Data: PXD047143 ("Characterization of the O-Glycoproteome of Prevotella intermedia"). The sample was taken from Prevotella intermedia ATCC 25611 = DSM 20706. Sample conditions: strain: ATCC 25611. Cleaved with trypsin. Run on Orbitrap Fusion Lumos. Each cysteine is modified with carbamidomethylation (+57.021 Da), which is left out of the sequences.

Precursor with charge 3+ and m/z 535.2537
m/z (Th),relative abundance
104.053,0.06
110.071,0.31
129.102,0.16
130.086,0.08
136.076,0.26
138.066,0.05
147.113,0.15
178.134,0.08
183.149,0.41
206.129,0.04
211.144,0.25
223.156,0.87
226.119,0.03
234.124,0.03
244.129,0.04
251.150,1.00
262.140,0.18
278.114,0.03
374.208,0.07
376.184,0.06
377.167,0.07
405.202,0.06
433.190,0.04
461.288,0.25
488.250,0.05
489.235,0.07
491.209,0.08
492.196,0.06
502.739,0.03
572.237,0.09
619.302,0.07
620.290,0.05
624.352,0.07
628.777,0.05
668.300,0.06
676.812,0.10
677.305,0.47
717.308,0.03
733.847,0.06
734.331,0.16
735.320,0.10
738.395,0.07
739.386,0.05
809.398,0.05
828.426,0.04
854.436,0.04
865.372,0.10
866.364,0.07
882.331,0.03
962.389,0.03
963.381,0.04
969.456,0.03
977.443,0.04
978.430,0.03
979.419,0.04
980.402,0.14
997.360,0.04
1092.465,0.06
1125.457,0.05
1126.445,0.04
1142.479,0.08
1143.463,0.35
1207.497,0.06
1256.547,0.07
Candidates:
#1 HLPIYN[Deamidated]MDKDNDK (0.70)
#2 HLPIYNMDKDN[Deamidated]DK (0.25)
Same sequence; the site is what is uncertain.
Observed mass: 1602.739 Da
Ion assignments for the leading candidate:
104.053	imm M
110.071	imm H
129.102	y1-H2O
130.086	y1-NH3
136.076	imm Y
147.113	y1
183.149	int LP-CO
211.144	int LP
223.156	a2
244.129	y2-H2O
251.150	b2
262.140	y2
374.208	int PIY
376.184	y3
433.190	y7 2+
461.288	b4
489.235	int PIYN[Deamidated]
491.209	y4
572.237	y9 2+
619.302	y5
624.352	b5
628.777	y10 2+
668.300	y11-H2O 2+
677.305	y11 2+
717.308	y6-NH3
733.847	y12 2+
734.331	y6
865.372	y7
962.389	y8-H2O
963.381	y8-NH3
980.402	y8
1125.457	y9-H2O
1126.445	y9-NH3
1143.463	y9
1256.547	y10